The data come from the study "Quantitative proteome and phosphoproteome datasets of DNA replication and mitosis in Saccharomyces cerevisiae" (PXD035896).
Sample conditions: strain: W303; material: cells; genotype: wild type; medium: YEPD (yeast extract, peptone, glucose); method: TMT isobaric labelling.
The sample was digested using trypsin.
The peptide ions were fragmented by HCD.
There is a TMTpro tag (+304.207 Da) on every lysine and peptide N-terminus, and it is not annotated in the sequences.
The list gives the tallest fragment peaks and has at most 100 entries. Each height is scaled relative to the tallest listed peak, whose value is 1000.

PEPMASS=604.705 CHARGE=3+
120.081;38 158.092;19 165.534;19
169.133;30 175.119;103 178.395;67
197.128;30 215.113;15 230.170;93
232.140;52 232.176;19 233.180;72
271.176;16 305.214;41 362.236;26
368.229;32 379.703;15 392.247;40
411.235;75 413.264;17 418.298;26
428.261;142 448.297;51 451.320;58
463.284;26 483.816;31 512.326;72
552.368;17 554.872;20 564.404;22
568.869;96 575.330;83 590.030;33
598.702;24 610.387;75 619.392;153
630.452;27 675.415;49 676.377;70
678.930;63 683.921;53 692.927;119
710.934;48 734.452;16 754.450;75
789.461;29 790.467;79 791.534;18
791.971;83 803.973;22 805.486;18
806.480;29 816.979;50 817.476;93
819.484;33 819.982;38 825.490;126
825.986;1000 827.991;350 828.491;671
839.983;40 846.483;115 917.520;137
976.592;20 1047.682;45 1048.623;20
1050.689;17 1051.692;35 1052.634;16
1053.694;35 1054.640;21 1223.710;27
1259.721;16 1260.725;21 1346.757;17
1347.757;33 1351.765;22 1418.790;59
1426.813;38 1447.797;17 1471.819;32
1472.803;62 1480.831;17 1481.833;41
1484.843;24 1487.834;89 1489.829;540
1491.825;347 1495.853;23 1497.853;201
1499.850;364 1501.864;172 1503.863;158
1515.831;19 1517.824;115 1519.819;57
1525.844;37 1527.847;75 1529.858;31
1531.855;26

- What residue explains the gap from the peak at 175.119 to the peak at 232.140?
  The residue matching the gap of 57.021 is glycine (G), residue mass 57.021.

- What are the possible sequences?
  {"SAKAGLTFPVGR": "99%"}

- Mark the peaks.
  y(1) 175.119, y(2) 232.140, y(4) 428.261, y(5) 575.330, y(6) 676.377, y(7) 789.461, y(8) 846.483, y(9) 917.520, y(10)²⁺ 675.415, y(11)²⁺ 710.934, b(1) 392.247, b(2) 463.284, b(3)²⁺ 448.297, b(4)²⁺ 483.816, b(5)²⁺ 512.326, b(6)²⁺ 568.869, b(7)²⁺ 619.392, b(8)²⁺ 692.927, y(1)-NH3 158.092, y(2)-NH3 215.113, y(4)-NH3 411.235, b(7)-H2O²⁺ 610.387, b(8)-H2O²⁺ 683.921, precursor-H2O³⁺ 598.702, immonium F 120.081, whole tag 305.214

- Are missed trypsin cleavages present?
  The number of missed sites is 1: after K3.

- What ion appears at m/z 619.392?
  The ion at m/z 619.392 is b(7)²⁺, corresponding to the first 7 residues (SAKAGLT), charge 2+.

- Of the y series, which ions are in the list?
  y1, y2, y4, y5, y6, y7, y8, y9, y10 and y11.